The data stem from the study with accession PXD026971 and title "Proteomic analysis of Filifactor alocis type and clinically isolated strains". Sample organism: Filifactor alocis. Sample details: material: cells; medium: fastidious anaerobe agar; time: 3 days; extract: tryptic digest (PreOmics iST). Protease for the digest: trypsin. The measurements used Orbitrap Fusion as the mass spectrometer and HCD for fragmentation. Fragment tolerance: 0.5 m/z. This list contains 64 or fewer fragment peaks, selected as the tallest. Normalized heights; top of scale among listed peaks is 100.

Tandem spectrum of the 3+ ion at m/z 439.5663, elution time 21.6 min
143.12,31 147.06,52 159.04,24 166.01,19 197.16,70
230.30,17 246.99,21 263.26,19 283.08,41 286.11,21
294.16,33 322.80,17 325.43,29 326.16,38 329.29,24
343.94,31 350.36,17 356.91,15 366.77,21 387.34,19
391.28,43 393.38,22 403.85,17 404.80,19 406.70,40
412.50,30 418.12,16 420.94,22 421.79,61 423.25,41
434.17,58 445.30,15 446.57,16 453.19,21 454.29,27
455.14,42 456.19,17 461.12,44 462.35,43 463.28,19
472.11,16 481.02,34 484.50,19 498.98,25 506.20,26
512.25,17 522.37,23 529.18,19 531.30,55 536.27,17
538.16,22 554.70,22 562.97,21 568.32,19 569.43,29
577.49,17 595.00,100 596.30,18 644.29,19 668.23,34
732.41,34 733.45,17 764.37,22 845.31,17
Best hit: KLTEIHSDVM(ox)K (confidence 0.99)
Error: -2.7 ppm
Bonds covered: 7 of 10
Organism: Filifactor alocis
Neutral mass: 1315.677 Da
Ion assignments: [(147.06, "y1 +K"), (294.16, "y2 +M(ox)"), (393.38, "y3 +V"), (197.16, "y3^2+"), (732.41, "y6 +HSD"), (366.77, "y6^2+"), (845.31, "y7 +I"), (423.25, "y7^2+"), (538.16, "y9^2+ +TE"), (595.00, "y10^2+ +L"), (472.11, "b4"), (512.25, "b9^2+"), (733.45, "y6 13C")]